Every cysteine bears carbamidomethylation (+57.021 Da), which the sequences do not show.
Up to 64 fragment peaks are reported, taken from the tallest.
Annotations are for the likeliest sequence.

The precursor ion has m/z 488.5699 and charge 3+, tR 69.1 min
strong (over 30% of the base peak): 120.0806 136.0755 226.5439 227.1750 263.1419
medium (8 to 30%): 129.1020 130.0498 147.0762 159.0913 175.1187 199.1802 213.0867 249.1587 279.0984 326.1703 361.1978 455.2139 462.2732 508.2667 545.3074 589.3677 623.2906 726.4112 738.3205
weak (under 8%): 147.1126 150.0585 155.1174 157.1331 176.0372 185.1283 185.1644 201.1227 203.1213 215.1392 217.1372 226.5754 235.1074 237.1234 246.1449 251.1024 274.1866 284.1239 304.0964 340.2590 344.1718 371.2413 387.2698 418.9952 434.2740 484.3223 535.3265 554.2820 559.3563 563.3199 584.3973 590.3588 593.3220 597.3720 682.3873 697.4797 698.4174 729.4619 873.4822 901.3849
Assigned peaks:
175.1187  y1+ +R
361.1978  y2+ +W
508.2667  y3+ +F
623.2906  y4+ +D
738.3205  y5+ +D
901.3849  y6+ +Y
462.2732  b4+
563.3199  b5+ +T
344.1718  y2-NH3+
545.3074  b5-H2O+
434.2740  a4+
535.3265  a5+
120.0806  immonium F
136.0755  immonium Y
159.0913  immonium W
Proposed peptide: KYGITYDDFWR
Confidence: very strong, 99%
Modified residues: none | Calculated mass: 1462.6881 Da | Precursor error: -0.2 ppm | Share of listed intensity explained: 40% | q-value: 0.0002 | Measured neutral mass: 1462.688 Da | Residues whose order the peaks leave open: K1-I4
Another precursor seems to contribute: VVRIEEFTTLVR, 3+, precursor 487.95. Ions: y2+ 274.1866, y3+ 387.2698, y5+ 589.3677, b5+ 597.3720, b6+ 726.4112, b7+ 873.4822

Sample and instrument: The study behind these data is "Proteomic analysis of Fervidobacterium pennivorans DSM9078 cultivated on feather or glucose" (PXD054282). Organism: Fervidobacterium pennivorans DSM 9078. Protease for the digest: trypsin. Acquired on Orbitrap Exploris 480.